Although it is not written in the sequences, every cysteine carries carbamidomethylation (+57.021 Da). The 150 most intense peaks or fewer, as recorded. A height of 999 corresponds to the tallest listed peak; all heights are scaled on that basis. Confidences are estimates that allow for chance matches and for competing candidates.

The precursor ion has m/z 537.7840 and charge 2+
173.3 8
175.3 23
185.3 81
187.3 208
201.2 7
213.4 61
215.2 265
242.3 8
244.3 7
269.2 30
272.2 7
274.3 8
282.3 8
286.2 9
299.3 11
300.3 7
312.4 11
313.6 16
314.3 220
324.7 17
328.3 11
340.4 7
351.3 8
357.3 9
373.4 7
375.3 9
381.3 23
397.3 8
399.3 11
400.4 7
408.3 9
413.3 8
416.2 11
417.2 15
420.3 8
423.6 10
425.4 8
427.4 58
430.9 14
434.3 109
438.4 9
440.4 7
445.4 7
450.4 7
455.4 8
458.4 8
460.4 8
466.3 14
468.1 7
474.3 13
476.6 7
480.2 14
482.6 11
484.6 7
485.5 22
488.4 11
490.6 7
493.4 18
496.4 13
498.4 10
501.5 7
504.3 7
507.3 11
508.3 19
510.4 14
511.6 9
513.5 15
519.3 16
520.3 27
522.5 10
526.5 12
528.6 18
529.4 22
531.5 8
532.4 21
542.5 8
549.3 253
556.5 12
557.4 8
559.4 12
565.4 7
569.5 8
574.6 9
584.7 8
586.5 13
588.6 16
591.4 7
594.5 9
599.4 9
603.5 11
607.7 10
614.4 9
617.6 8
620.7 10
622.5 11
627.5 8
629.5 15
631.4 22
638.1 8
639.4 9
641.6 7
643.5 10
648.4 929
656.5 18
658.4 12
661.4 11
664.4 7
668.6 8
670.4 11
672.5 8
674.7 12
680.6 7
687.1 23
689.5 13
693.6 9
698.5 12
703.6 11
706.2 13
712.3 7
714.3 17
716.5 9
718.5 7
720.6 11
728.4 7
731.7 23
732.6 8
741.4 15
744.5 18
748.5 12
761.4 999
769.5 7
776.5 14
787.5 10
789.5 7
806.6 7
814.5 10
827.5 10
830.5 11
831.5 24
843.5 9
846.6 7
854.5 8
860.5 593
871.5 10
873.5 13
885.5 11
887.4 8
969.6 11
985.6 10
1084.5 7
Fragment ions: 175.3 y1; 187.3 a2; 215.2 b2; 314.3 b3; 381.3 y6++; 427.4 b4; 434.3 y3; 532.4 y4-NH3; 549.3 y4; 631.4 y5-NH3; 648.4 y5; 761.4 y6; 860.5 y7
Interpretation: DVVIVDCVR
Confidence: 0.99
Monoisotopic mass: 1073.5539 Da
Precursor error: -0.4 ppm
Bond coverage: 6 of 8
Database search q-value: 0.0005

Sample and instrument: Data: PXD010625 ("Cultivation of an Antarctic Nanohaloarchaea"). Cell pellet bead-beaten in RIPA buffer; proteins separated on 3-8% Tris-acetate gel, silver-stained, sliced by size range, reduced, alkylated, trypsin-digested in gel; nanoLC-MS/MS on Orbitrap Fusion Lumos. Cleaved with trypsin. The data come from Orbitrap Fusion Lumos. Low-resolution MS/MS; allow 0.5 m/z on fragment masses.